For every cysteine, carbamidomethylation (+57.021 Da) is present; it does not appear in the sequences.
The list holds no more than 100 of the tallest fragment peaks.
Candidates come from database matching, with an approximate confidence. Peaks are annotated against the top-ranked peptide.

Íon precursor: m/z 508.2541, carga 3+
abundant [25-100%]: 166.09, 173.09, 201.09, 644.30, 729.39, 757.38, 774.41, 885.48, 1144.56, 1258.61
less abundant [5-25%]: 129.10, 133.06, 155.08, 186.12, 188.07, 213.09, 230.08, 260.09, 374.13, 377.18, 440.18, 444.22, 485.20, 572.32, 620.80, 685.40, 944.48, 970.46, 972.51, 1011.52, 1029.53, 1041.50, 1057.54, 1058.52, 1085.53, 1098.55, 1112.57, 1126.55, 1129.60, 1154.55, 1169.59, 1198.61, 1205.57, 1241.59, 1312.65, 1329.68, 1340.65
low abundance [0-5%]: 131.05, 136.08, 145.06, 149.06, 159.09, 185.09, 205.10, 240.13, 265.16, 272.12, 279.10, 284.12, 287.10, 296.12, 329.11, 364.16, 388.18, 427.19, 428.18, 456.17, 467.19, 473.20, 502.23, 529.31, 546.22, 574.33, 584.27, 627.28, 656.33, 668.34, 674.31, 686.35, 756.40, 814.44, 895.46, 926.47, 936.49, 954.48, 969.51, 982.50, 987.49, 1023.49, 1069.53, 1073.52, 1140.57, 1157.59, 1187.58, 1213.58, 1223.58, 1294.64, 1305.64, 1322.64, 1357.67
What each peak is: 166.09: y1 | 265.16: y2 | 201.09: b2 | 272.12: b3 | 644.30: b6 | 757.38: b7 | 885.48: b8 | 972.51: b9 | 1029.53: b10 | 1144.56: b11 | 1258.61: b12 | 1357.67: b13 | 1305.64: y12-NH3 | 627.28: b6-NH3 | 1011.52: b10-H2O | 1126.55: b11-H2O | 620.80: b12-H2O(2+) | 1340.65: b13-NH3 | 173.09: a2 | 729.39: a7 | 1329.68: a13 | 145.06: int SG | 230.08: int DN | 260.09: int SGD | 287.10: int GDN | 374.13: int SGDN | 388.18: int KSGD | 444.22: int ATRD
Ranking:
  AEATRDIKSGDNVF 0.99
Theoretical neutral mass: 1521.7423 Da; Error: -1.2 ppm; Intensity explained: 55%; Backbone bonds with an ion: 10 of 13; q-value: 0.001; From protein: Acetyl-CoA hydrolase (acer-1, Q18599); Protein's organism: Caenorhabditis elegans; Order taken from the database: A1-E2, T4-D6

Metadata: Taxonomy: Caenorhabditis elegans. Conditions of this sample: strain: syp-4::ha(ie29); gfp::cosa-1(meIs8); genotype: HA-tagged SYP-4, GFP-tagged COSA-1; material: meiotic nuclei from germline; time: young adult (48 hours after L1); medium: peptone-enriched nematode growth medium with E. coli OP50; treatment: bait: anti-HA antibody (SYP-4::HA); extract: anti-HA immunoprecipitation, in-gel digestion. Proteins were cut into peptides with chymotrypsin.